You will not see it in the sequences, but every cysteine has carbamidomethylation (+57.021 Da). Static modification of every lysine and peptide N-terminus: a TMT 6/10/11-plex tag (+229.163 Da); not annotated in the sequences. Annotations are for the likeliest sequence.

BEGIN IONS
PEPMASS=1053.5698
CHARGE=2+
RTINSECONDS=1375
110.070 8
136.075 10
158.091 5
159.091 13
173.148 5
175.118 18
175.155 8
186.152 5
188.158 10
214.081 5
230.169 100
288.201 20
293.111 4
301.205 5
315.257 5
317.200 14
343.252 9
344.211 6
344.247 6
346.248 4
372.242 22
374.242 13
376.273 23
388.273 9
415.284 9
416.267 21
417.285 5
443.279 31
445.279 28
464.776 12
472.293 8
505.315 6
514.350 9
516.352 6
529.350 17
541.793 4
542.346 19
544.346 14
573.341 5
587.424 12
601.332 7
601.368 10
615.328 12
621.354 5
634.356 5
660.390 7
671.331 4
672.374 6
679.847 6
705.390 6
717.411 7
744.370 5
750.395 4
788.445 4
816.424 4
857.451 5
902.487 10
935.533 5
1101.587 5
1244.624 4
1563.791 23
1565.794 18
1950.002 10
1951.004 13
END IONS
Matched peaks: 230.17 [whole tag], 317.20 [b1], 376.27 [y1], 388.27 [a2], 416.27 [b2], 505.32 [y2], 529.35 [b3], 634.36 [y3], 660.39 [b4], 705.39 [y4], 717.41 [b5], 788.45 [b6], 902.49 [b7]
What it could be:
  SVLMGANIASEVAEEK [99%]
Modified residues: only the fixed ones
Theoretical neutral mass: 2105.1444 Da
Mass error: -9.2 ppm
Matched intensity: 32%
Backbone bonds with an ion: 11 of 15
Precursor neutral mass: 2105.125 Da
Peptide ends: one end was not made by the enzyme

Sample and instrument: They suggest casein labelled with tandem mass tags (TMT) and measured in four runs, possibly as a method or standard test. Enzymatic digestion was performed using trypsin. Fragment ions were generated by HCD.